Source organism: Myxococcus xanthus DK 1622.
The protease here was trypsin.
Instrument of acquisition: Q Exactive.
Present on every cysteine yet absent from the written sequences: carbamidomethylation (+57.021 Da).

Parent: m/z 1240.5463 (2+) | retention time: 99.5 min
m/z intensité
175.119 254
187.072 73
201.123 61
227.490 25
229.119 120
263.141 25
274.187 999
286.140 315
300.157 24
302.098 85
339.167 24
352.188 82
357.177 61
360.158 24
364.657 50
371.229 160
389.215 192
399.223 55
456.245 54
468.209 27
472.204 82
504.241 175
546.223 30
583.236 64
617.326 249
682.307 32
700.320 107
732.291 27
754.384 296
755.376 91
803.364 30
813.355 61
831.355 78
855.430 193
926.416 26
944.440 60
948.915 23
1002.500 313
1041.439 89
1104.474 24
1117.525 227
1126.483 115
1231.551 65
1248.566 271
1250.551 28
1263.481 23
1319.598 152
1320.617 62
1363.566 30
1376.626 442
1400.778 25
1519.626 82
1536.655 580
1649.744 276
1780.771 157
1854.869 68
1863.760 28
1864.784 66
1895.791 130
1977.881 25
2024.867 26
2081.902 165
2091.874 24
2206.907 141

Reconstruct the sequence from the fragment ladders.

Precursor: m/z 1240.5463; charge: 2+; neutral mass: 2479.078 Da.

y ladder (C-terminus first), start = water + proton (19.018):
y1 175.119: +156.101 = R
y2 274.187: +99.068 = V
y3 389.215: +115.028 = D
y4 504.241: +115.026 = D
y5 617.326: +113.085 = L/I
y6 754.384: +137.058 = H
y7 855.430: +101.046 = T
y8 1002.500: +147.070 = F
y9 1117.525: +115.025 = D
y10 1248.566: +131.041 = M
y11 1319.598: +71.032 = A
y12 1376.626: +57.028 = G
y13 1536.655: +160.029 = C(+57.02)
y14 1649.744: +113.089 = L/I
y15 1780.771: +131.027 = M
y16 1895.791: +115.020 = D
From the last y ion to the intact peptide (MH+): 584.29 = a stretch of undetermined residues

We read the b series from the N-terminus, starting from a proton (1.007):
b2 229.119: +228.112 = a gap that could be D + L/I, or E + V, or M + P
b3 286.140: +57.021 = G
b4 399.223: +113.083 = L/I
b5 456.245: +57.022 = G
b7 700.320: +244.075 = a gap that could be D + E, or M(+15.99) + P
b8 831.355: +131.035 = M
b9 944.440: +113.085 = L/I
b10 1104.474: +160.034 = C(+57.02)
b? 1363.566: +259.092 = a gap that could be C(+57.02) + V, or M + Q
b? 1863.760: +500.194 = a stretch of undetermined residues
b? 2091.874: +228.114 = a gap that could be D + L/I, or E + V
b? 2206.907: +115.033 = D
From: last b ion; to: whole peptide (MH+ - H2O); difference: 255.17 = a gap that could be R + V

Given the precursor mass, the b ion at 456.245 and the y ion at 1895.791 break bonds that are 129.06 apart: E

Result: <gap 228.112>GLGEDMLCGAMDFTHLDDVR, incomplete where a mass is shown. L = Leu or Ile.

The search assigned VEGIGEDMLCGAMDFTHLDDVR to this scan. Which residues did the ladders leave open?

Gap 228.112 -> VE (228.111)
Whole peptide: calculated 2479.082 Da, measured 2479.078.

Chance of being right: 99%
Annotated peaks:
| m/z | ion |
|---|---|
| 175.119 | y1 |
| 187.072 | int(EG) |
| 201.123 | a2 |
| 229.119 | b2 |
| 274.187 | y2 |
| 286.140 | b3 |
| 300.157 | int(EGI) |
| 302.098 | int(GED) |
| 357.177 | int(EGIG) |
| 360.158 | int(DML) |
| 371.229 | a4 |
| 389.215 | y3 |
| 399.223 | b4 |
| 456.245 | b5 |
| 504.241 | y4 |
| 617.326 | y5 |
| 682.307 | b7-H2O |
| 700.320 | b7 |
| 754.384 | y6 |
| 803.364 | a8 |
| 813.355 | b8-H2O |
| 831.355 | b8 |
| 855.430 | y7 |
| 944.440 | b9 |
| 1002.500 | y8 |
| 1041.439 | y18++ |
| 1104.474 | b10 |
| 1117.525 | y9 |
| 1126.483 | y20++ |
| 1231.551 | p-H2O++ |
| 1248.566 | y10 |
| 1319.598 | y11 |
| 1363.566 | b13 |
| 1376.626 | y12 |
| 1519.626 | y13-NH3 |
| 1536.655 | y13 |
| 1649.744 | y14 |
| 1780.771 | y15 |
| 1863.760 | b17 |
| 1895.791 | y16 |
| 2024.867 | y17 |
| 2091.874 | b19 |
| 2206.907 | b20 |